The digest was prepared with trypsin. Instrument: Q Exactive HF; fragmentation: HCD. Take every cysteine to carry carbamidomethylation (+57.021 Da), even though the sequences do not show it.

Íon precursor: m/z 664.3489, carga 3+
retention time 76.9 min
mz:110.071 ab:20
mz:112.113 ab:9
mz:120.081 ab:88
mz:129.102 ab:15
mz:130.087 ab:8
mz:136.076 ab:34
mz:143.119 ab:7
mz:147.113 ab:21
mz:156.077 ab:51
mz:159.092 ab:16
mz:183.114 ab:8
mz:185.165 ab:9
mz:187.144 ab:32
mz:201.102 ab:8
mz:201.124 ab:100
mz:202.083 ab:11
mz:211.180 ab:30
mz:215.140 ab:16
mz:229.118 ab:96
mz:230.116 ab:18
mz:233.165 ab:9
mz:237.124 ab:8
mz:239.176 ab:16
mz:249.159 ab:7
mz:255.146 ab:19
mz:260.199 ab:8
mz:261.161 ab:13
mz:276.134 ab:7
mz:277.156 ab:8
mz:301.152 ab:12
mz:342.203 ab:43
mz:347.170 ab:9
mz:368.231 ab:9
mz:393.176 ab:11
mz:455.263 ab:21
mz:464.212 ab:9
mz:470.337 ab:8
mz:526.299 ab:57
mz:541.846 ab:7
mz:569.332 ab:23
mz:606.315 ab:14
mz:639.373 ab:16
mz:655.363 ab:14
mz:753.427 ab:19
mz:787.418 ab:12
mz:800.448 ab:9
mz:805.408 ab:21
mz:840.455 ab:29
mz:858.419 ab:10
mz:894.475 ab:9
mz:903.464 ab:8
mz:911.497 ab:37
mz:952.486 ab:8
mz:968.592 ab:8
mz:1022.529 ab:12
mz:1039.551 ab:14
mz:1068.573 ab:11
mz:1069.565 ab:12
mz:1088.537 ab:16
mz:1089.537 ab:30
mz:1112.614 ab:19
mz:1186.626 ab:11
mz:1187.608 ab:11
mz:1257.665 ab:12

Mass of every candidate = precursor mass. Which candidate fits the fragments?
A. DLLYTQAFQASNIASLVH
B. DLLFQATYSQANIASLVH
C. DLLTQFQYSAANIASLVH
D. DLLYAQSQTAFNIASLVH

Option: A; peptide: DLLYTQAFQASNIASLVH. For the b and y ions, the match counts are 16 for A, 11 for B, 9 for C and 9 for D.

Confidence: confident
Ion assignments: {"110.071": "Imm-H", "120.081": "Imm-F", "136.076": "Imm-Y", "156.077": "y_1", "201.124": "a_2", "202.083": "int(SN)", "229.118": "b_2", "249.159": "int(LY-CO)", "255.146": "y_2", "276.134": "int(FQ)", "277.156": "int(LY)", "301.152": "int(TQA)", "342.203": "b_3", "347.170": "int(QAF)", "368.231": "y_3", "393.176": "int(YTQ)", "455.263": "y_4", "464.212": "int(YTQA)", "526.299": "y_5", "606.315": "b_5", "753.427": "y_7", "805.408": "b_7", "840.455": "y_8", "894.475": "y_9-NH3", "911.497": "y_9", "952.486": "b_8", "1022.529": "y_10-NH3", "1039.551": "y_10", "1186.626": "y_11", "1257.665": "y_12"}